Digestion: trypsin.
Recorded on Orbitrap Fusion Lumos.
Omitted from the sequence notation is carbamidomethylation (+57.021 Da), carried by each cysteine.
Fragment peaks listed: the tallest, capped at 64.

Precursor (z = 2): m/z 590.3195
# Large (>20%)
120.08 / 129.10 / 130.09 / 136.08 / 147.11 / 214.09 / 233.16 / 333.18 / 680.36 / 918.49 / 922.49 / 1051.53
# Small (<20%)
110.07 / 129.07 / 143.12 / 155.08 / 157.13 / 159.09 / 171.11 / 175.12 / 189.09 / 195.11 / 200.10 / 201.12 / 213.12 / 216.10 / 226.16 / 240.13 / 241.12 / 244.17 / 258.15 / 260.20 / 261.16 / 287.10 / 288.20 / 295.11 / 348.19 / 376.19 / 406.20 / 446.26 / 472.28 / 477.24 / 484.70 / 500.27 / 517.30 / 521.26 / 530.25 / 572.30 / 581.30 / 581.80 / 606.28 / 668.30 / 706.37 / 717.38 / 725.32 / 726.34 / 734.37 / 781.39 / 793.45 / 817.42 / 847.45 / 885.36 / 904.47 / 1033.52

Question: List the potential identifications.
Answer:
  KEEIYAIGEK [99%]

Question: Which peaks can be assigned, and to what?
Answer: y1-H2O = 129.10, y1-NH3 = 130.09, immonium Y = 136.08, int. IG-CO = 143.12, y1 = 147.11, int. IG = 171.11, b2-H2O = 240.13, b2-NH3 = 241.12, b2 = 258.15, y3 = 333.18, int. IYA = 348.19, int. EIY = 406.20, y4 = 446.26, a4 = 472.28, int. EIYA = 477.24, b4 = 500.27, y5 = 517.30, prec-H2O++ = 581.30, prec-NH3++ = 581.80, y6 = 680.36, a6 = 706.37, b6 = 734.37, y7 = 793.45, b7 = 847.45, b8 = 904.47, y8 = 922.49, b9 = 1033.52, y9 = 1051.53

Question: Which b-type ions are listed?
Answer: b2, b4, b6, b7, b8 and b9.